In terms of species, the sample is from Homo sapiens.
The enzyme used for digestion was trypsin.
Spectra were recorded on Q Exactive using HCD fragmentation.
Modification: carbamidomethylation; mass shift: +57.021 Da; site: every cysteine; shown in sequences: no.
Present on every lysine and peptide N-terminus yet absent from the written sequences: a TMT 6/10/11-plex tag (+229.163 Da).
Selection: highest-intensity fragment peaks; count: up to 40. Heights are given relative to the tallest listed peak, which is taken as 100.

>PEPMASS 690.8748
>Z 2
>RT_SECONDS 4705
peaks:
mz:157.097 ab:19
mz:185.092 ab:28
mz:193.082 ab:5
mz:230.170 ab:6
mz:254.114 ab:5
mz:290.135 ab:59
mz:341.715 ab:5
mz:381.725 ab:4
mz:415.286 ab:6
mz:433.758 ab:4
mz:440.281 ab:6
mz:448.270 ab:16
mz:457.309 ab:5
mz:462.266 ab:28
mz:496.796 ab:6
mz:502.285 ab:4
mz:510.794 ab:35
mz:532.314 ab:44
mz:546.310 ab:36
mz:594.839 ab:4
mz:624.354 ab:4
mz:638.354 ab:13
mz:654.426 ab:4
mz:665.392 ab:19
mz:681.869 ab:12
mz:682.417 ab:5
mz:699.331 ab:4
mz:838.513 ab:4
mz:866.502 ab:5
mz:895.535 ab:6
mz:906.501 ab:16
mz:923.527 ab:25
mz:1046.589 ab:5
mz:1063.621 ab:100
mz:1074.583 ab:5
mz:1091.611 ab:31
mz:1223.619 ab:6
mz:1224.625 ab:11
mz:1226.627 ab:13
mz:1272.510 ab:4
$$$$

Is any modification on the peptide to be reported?
No, none to report.

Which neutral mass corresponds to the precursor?
Neutral mass = 2 × (m/z − 1.00728) = 1379.735 Da.

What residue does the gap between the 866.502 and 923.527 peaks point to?
A difference of 57.025 is observed; it matches glycine (G), residue mass 57.021.

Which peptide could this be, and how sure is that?
ARPQPSGPAPSS
Assignment confidence: 0.99
Could also be: none found

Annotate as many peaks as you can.
193.08 y2 | 290.14 y3 | 699.33 y8 | 457.31 b2 | 682.42 b4 | 866.50 b6 | 433.76 b6 2+ | 923.53 b7 | 462.27 b7 2+ | 510.79 b8 2+ | 1091.61 b9 | 546.31 b9 2+ | 594.84 b10 2+ | 638.35 b11 2+ | 440.28 b2-NH3 | 665.39 b4-NH3 | 906.50 b7-NH3 | 502.29 b8-NH3 2+ | 1074.58 b9-NH3 | 654.43 a4 | 838.51 a6 | 895.54 a7 | 1063.62 a9 | 681.87 p-H2O 2+ | 157.10 internal PS-CO | 185.09 internal PS | 230.17 intact tag